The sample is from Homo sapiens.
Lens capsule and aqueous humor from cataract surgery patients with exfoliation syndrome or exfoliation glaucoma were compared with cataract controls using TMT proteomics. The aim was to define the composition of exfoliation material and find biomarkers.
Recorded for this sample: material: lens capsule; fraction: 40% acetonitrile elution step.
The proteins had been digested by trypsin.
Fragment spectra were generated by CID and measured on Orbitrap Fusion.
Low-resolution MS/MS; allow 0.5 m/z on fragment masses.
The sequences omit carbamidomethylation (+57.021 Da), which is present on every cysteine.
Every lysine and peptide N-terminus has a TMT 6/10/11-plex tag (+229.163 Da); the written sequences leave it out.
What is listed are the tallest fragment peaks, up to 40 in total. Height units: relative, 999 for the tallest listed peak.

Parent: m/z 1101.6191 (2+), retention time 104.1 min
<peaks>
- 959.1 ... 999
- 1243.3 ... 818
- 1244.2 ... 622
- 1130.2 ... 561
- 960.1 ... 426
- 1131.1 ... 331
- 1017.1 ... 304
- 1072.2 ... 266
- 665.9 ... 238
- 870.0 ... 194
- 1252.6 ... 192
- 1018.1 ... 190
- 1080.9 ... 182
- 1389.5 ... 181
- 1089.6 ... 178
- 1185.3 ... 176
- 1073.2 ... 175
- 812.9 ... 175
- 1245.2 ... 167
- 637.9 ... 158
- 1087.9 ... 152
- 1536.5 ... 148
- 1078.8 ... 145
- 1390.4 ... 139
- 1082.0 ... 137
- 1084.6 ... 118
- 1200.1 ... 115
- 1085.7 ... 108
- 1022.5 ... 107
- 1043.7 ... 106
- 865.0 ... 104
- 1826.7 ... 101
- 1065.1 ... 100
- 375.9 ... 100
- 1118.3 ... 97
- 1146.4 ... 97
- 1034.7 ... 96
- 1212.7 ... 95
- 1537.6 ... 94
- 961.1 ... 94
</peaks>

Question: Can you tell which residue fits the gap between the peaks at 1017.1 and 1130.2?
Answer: The spacing of 113.1 matches leucine or isoleucine (L/I), whose residue mass is 113.1.

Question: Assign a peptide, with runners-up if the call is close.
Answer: DTGYFGFLLPEMLIK
Match confidence: near certain

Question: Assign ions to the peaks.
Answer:
375.9  y1
959.1  y6
1072.2  y7
1185.3  y8
1389.5  y10
1536.5  y11
665.9  b4
812.9  b5
870.0  b6
1017.1  b7
1130.2  b8
1243.3  b9
1826.7  b14
637.9  a4
960.1  y6 isotope
1018.1  b7 isotope
1073.2  y7 isotope
1131.1  b8 isotope
1244.2  b9 isotope
1390.4  y10 isotope
1537.6  y11 isotope

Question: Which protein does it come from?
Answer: Carboxypeptidase A6 (CPA6, Q8N4T0), residues 401 to 415.

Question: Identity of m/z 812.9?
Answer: Peak at m/z 812.9, assigned b5: the first 5 residues (DTGYF), charge 1+.

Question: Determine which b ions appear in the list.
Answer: b4, b5, b6, b7, b8, b9 and b14.